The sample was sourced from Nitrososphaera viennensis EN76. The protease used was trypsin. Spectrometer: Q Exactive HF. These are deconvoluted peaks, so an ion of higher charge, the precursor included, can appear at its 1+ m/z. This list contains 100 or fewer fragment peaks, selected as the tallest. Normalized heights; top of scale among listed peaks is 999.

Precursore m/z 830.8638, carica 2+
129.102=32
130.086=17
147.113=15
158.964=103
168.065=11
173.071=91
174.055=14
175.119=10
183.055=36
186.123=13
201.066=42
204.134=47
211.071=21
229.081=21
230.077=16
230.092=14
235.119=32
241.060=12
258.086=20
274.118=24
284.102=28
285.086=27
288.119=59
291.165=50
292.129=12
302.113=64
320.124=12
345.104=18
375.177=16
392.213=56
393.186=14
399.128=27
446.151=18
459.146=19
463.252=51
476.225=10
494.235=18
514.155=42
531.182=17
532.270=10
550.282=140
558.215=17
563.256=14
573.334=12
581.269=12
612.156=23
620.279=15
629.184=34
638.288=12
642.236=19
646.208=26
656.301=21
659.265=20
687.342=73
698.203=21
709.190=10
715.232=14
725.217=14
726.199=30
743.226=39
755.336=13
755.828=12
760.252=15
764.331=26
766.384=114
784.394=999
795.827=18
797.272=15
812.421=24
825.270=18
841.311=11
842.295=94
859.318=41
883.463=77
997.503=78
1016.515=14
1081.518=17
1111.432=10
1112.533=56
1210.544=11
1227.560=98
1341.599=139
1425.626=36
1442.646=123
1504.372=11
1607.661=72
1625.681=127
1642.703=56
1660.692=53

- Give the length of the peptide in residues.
  The peptide is 15 residues long.

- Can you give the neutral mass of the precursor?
  Mass (neutral) 1659.713 Da, computed as (m/z − 1.00728) × 2.

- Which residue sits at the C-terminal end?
  Lysine [K].

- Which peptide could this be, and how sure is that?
  W(+31.99)TNDDNVPHSATSGK
Reliability: fairly confident

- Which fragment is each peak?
  129.102 y1-H2O, 130.086 y1-NH3, 147.113 y1, 186.123 y2-H2O, 204.134 y2, 230.077 int. ND, 235.119 int. PH, 291.165 y3, 292.129 a2, 302.113 b2-H2O, 320.124 b2, 345.104 int. NDD, 392.213 y4, 393.186 int. PHSA, 446.151 int. TNDD, 459.146 int. NDDN, 463.252 y5, 494.235 int. PHSAT, 531.182 b4-H2O, 532.270 y6-H2O, 550.282 y6, 581.269 int. PHSATS, 646.208 b5-H2O, 687.342 y7, 760.252 b6-H2O, 766.384 y8-H2O, 784.394 y8, 859.318 b7-H2O, 883.463 y9, 997.503 y10, 1111.432 b9, 1112.533 y11, 1227.560 y12, 1341.599 y13, 1425.626 y14-NH3, 1442.646 y14